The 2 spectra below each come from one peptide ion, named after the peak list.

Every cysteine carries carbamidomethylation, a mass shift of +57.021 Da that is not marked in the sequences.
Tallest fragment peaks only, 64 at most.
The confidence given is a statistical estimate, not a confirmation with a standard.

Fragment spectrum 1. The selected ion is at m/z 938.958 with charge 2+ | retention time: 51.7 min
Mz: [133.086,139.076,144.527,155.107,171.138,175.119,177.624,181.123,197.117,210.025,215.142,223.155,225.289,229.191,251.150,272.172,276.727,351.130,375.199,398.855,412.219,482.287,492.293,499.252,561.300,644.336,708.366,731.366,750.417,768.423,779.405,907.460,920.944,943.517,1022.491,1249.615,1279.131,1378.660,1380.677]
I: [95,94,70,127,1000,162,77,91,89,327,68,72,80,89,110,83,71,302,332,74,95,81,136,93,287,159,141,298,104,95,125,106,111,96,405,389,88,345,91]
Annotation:
y9 1022.491
y11 1249.615
y12 1378.660
y3 375.199
y5 561.300
y1 175.119
y6 708.366
y7 779.405
y8 907.460
b4 499.252
Shortlist:
1. [Acetyl]-QTNLENLDQAFSVAER: confident
Calculated mass: 1875.8963 Da
Explained intensity: 36%
Bond coverage: 9 of 15
Observed mass: 1875.901 Da

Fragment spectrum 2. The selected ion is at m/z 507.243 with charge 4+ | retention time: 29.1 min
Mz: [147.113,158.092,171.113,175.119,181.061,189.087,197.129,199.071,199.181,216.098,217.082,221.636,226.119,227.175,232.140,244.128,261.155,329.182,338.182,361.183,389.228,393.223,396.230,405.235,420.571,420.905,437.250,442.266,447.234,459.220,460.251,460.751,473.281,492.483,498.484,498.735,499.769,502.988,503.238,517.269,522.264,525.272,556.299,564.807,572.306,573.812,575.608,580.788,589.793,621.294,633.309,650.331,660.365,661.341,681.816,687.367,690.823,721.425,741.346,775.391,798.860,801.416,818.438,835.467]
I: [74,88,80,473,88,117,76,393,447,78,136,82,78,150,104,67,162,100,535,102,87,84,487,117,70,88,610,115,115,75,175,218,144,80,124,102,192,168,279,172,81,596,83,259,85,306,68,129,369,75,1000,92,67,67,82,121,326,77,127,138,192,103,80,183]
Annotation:
y10(2+) 633.309
y8(2+) 525.272
y6(2+) 396.230
y1 175.119
internal DT-H2O 199.071
y9(2+) 589.793
y11(2+) 690.823
parent-NH3(4+)+i 503.238
y7(2+) 460.751
y13(2+) 798.860
parent-NH3(4+) 502.988
internal DT 217.082
y9-H2O(2+) 580.788
y12(2+) 741.346
internal DT-CO 189.087
y1-NH3 158.092
y3 393.223
y11-H2O(2+) 681.816
y4 522.264
b1 171.113
y14(3+) 575.608
y5-NH3 661.341
internal KD 244.128
Shortlist:
1. [Acetyl]-KMKDTDSEEEIREAFR: confident
Calculated mass: 2024.9473 Da
Explained intensity: 48%
Bond coverage: 13 of 15
Observed mass: 2024.943 Da

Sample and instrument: Source species: Homo sapiens. This study presents an algorithm to identify cross-linked peptides from mass spectra. It is tested on a data set of human calmodulin in complex with the actin-binding domain of plectin, cross-linked with DSS. Recorded for this sample: material: protein complex of calmodulin and plectin actin-binding domain; treatment: cross-linking with DSS (disuccinimidyl suberate); method: LC-MS/MS, Q Exactive. Digestion protease: trypsin. These are HCD spectra.